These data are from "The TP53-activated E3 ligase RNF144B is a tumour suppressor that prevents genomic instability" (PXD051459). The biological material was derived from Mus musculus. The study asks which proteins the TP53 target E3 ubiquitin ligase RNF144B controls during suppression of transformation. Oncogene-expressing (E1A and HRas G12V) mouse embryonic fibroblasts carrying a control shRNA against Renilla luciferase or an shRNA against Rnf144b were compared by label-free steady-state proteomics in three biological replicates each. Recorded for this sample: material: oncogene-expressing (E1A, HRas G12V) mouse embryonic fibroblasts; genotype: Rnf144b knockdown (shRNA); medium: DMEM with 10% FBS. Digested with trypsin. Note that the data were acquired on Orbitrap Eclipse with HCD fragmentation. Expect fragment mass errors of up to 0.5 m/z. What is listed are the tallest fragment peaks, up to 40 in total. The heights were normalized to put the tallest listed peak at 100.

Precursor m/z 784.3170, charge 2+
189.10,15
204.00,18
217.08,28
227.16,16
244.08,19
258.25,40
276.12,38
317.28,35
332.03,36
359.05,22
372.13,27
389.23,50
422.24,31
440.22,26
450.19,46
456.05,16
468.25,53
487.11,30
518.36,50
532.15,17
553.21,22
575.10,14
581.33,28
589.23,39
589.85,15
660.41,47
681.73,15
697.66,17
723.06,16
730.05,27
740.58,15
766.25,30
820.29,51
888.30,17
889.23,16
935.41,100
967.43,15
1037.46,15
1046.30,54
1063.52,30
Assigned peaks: 276.12 -> y2 +EK; 389.23 -> y3 +L; 518.36 -> y4 +E; 589.23 -> y5 +A; 660.41 -> y6 +A; 820.29 -> y7 +C[+57.0215]; 935.41 -> y8 +D; 468.25 -> y8²⁺; 1063.52 -> y9 +Q; 532.15 -> y9²⁺; 589.85 -> y10²⁺ +D; 697.66 -> y12²⁺ +TD; 372.13 -> b3-H2O; 487.11 -> b4-H2O
Top hit: [+42.0106]-MTDDQDC[+57.0215]AAELEK
Reliability: firm, 99%
Modifications: acetylation on the N-terminus and carbamidomethylation on C7 | Chemical formula: C61H98N16O28S2 | Precursor error: +1.1 ppm | Matched intensity: 47% | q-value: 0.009 | Protein: Caspase-7 (Casp7, P97864) | Location: 1-13 | Protein's organism: Mus musculus | Observed mass: 1566.619 Da